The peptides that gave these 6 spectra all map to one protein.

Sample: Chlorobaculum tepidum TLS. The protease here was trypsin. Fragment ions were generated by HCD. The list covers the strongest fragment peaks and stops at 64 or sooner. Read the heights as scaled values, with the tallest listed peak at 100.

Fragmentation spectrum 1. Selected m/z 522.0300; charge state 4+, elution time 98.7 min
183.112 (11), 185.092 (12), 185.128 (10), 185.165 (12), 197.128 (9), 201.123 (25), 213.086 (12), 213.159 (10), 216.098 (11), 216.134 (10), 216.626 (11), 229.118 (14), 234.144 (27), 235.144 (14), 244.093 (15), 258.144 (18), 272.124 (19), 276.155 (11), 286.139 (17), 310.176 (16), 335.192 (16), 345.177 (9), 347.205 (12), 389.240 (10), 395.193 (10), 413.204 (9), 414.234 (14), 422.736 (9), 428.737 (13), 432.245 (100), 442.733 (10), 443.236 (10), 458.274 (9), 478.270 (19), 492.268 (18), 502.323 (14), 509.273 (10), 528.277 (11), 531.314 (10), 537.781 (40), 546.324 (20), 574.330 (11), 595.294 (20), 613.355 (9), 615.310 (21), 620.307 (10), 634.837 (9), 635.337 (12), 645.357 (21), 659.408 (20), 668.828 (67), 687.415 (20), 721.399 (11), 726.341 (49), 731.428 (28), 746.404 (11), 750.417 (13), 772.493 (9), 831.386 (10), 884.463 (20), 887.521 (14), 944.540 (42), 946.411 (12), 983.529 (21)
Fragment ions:
- 234.14: y2 +SK
- 335.19: y3 +T
- 432.25: y4 +P
- 216.63: y4++
- 531.31: y5 +V
- 645.36: y6 +N
- 746.40: y7 +T
- 185.13: b2 +AL
- 721.40: b7
- 884.46: b8 +Y
- 442.73: b8++
- 983.53: b9 +V
- 492.27: b9++
- 634.84: b12++ +IGD
- 216.13: y2-H2O
- 414.23: y4-H2O
- 244.09: int GDA
- 272.12: int DGV
- 286.14: int IGD
- 443.24: b8++ iso1
- 635.34: b12++ iso1
Shortlist: {"ALKHDGVYVIGDATNVPTSK": "99%"}

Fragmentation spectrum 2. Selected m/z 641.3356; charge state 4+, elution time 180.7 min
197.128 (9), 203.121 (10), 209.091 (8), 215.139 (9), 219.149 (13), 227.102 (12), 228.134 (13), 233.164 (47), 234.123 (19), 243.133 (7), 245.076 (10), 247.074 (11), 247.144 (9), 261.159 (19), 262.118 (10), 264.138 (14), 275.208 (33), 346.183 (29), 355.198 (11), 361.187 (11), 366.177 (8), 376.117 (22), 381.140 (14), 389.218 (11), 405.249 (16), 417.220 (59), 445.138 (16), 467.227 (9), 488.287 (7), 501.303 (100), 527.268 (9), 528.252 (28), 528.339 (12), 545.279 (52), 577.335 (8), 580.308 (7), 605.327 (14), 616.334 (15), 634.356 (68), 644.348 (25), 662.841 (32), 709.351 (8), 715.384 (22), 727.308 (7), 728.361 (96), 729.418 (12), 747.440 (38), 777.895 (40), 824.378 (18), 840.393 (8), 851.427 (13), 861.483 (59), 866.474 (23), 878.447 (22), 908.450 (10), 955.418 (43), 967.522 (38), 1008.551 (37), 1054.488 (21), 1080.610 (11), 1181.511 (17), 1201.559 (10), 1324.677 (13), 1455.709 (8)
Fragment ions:
- 275.21: y2 +KK
- 501.30: y4 +PE
- 616.33: y5 +D
- 729.42: y6 +I
- 866.47: y7 +H
- 967.52: y8 +T
- 1080.61: y9 +I
- 605.33: y10++ +E
- 1324.68: y11 +D
- 662.84: y11++
- 1455.71: y12 +M
- 728.36: y12++
- 777.90: y13++ +V
- 851.43: y14++ +F
- 908.45: y15++ +N
- 405.25: b3 +KYI
- 577.34: b5 +TA
- 634.36: b6 +G
- 747.44: b7 +I
- 861.48: b8 +N
- 1008.55: b9 +F
- 488.29: b4-H2O
- 197.13: int IT-H2O
- 209.09: int PE-H2O
- 215.14: int IT
- 219.15: int FV-CO
- 227.10: int PE
- 228.13: int IN
- 234.12: int NF-CO
- 243.13: int EI
- 245.08: int DE
- 247.07: int MD
- 247.14: int FV
- 262.12: int NF
- 355.20: int PEK
- 361.19: int NFV
- 366.18: int HID
- 376.12: int MDE
- 467.23: int THID
Shortlist: {"KYITAGINFVMDEITHIDPEKK": "99%"}

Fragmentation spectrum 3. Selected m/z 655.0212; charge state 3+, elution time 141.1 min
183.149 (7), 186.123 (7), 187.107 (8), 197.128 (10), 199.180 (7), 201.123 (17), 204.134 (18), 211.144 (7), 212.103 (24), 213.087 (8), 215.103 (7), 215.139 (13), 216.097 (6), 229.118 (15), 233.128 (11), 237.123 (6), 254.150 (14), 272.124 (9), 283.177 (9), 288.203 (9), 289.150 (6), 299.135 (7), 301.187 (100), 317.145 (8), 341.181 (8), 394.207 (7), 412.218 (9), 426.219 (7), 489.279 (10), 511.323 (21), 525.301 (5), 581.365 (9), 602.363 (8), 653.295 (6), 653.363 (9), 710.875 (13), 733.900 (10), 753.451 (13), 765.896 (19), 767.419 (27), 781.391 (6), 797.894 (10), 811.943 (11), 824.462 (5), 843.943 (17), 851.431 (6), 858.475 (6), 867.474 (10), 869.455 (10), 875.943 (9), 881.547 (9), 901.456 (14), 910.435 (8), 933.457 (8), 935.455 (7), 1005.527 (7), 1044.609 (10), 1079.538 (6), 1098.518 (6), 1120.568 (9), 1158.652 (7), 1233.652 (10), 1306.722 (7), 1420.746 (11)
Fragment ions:
- 204.13: y2 +GK
- 301.19: y3 +P
- 511.32: y5 +PL
- 753.45: y7 +IE
- 881.55: y8 +K
- 1044.61: y9 +Y
- 1158.65: y10 +N
- 653.36: y11++ +F
- 1420.75: y12 +D
- 710.88: y12++
- 767.42: y13++ +I
- 867.47: y15++ +SL
- 317.15: b4
- 186.12: y2-H2O
- 187.11: y2-NH3
- 283.18: y3-H2O
- 858.48: y15-H2O++
- 212.10: b3-H2O
- 299.14: b4-H2O
- 412.22: b5-H2O
- 525.30: b6-H2O
- 289.15: a4
- 183.15: int PL-CO
- 201.12: int SL
- 211.14: int PL
- 229.12: int ID
Shortlist: {"GTASLIDFNYKIEPLPGK": "99%"}

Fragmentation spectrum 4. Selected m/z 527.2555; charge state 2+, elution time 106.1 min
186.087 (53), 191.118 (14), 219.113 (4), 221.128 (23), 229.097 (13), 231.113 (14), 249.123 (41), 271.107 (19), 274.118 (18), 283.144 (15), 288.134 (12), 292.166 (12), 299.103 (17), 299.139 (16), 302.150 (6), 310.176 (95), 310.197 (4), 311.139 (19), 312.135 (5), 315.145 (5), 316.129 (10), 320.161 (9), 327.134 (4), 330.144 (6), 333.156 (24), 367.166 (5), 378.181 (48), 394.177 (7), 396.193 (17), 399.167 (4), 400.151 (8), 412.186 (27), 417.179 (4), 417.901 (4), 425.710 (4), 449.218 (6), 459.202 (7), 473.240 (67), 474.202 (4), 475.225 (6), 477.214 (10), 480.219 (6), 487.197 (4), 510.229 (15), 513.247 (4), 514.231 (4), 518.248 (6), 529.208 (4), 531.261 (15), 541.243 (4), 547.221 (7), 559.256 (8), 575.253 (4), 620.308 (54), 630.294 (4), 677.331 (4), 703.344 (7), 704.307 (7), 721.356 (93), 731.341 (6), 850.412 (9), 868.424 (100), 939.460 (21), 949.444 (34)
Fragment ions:
- 310.18: y2 +YK
- 473.24: y3 +Y
- 620.31: y4 +F
- 721.36: y5 +T
- 868.42: y6 +F
- 939.46: y7 +A
- 186.09: b2 +NA
- 333.16: b3 +F
- 292.17: y2-H2O
- 703.34: y5-H2O
- 850.41: y6-H2O
- 425.71: y6-H2O++
- 315.15: b3-H2O
- 316.13: b3-NH3
- 417.18: b4-NH3
- 518.25: precursor-H2O++
- 191.12: int AF-CO
- 219.11: int AF
- 221.13: int FT-CO
- 231.11: int FT-H2O
- 249.12: int FT
- 283.14: int FY-CO
- 299.14: int YY-CO
- 302.15: int AFT-H2O
- 311.14: int FY
- 320.16: int AFT
- 327.13: int YY
- 378.18: int FTF-H2O
- 394.18: int TFY-H2O
- 396.19: int FTF
- 412.19: int TFY
- 474.20: int FYY
- 559.26: int FTFY
- 575.25: int TFYY
Shortlist: {"NAFTFYYK": "99%"}

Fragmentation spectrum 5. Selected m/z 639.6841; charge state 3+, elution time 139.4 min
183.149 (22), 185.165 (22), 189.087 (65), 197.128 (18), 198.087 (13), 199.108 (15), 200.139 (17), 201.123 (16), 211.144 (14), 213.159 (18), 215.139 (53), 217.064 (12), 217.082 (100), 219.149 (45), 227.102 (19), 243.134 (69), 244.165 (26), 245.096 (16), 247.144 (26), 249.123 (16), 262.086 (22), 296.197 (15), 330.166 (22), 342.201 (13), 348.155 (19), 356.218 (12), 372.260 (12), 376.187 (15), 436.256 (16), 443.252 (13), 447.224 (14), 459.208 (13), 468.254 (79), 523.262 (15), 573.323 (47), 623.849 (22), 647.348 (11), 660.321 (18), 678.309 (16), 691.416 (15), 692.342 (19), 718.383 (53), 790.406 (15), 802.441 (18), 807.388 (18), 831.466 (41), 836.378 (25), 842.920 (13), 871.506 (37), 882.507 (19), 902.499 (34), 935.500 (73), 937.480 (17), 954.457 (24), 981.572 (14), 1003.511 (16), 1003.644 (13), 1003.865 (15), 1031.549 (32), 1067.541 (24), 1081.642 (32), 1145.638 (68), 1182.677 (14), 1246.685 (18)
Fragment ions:
- 244.17: y2 +PK
- 372.26: y3 +K
- 691.42: y6 +AFT
- 935.50: y8 +PM(ox)
- 468.25: y8++
- 1145.64: y10 +PL
- 573.32: y10++
- 1246.69: y11 +T
- 623.85: y11++
- 217.08: b2 +SE
- 330.17: b3 +I
- 459.21: b4 +E
- 871.51: y8-CH4SO
- 436.26: y8-CH4SO++
- 1081.64: y10-CH4SO
- 189.09: a2
- 342.20: int ELV
- 356.22: int IEL
- 443.25: int ELVT
- 692.34: int PM(ox)AFTK
Shortlist: {"SEIELVTPLPM(ox)AFTKPK": "99%"}

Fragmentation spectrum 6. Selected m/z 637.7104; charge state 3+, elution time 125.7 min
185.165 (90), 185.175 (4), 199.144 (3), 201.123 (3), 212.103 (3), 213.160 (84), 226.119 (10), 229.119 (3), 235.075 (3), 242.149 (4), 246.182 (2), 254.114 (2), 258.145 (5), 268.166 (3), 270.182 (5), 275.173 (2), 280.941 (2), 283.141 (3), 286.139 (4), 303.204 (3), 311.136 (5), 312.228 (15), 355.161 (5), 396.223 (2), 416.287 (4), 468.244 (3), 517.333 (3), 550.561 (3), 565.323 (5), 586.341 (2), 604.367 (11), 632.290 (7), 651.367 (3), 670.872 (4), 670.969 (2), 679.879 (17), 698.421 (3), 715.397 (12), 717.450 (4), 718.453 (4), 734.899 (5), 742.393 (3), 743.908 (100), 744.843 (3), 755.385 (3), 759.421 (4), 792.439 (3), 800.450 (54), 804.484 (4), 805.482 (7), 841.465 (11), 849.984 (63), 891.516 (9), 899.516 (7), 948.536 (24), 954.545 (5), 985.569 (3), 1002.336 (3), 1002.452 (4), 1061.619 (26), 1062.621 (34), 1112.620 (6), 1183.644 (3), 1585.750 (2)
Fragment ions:
- 759.42: y6
- 565.32: y10++
- 651.37: y12++ +TA
- 679.88: y13++ +G
- 715.40: y14++ +A
- 743.91: y15++ +G
- 800.45: y16++ +L
- 849.98: y17++ +V
- 899.52: y18++ +V
- 213.16: b2 +IV
- 312.23: b3 +V
- 742.39: y6-NH3
- 841.47: y7-NH3
- 954.55: y8-NH3
- 1112.62: y10-NH3
- 1183.64: y11-NH3
- 670.87: y13-H2O++
- 734.90: y15-H2O++
- 185.17: a2
- 199.14: int VV
- 242.15: int LGA
- 270.18: int VLG
Shortlist: {"IVVLGAGTAGTIVSNNLRR": "99%"}
Another precursor seems to contribute: LVLGSSISTLGVK, charge 2, m/z 637.39; its peaks: y2 246.18, y3 303.20, y4 416.29, y5 517.33, y6 604.37, y7 717.45, y8 804.48, y9 891.52, y10 948.54, y11 1061.62

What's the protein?
Sulfide dehydrogenase, flavoprotein subunit, putative (CT1025, Q8KDM1).

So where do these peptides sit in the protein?
IVVLGAGTAGTIVSNNLRR (5-23), KYITAGINFVMDEITHIDPEKK (65-86), NAFTFYYK (123-130), SEIELVTPLPMAFTKPK (183-199), ALKHDGVYVIGDATNVPTSK (277-296), GTASLIDFNYKIEPLPGK (338-355).

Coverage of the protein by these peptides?
They cover 25% of the protein, 104 of its 408 residues.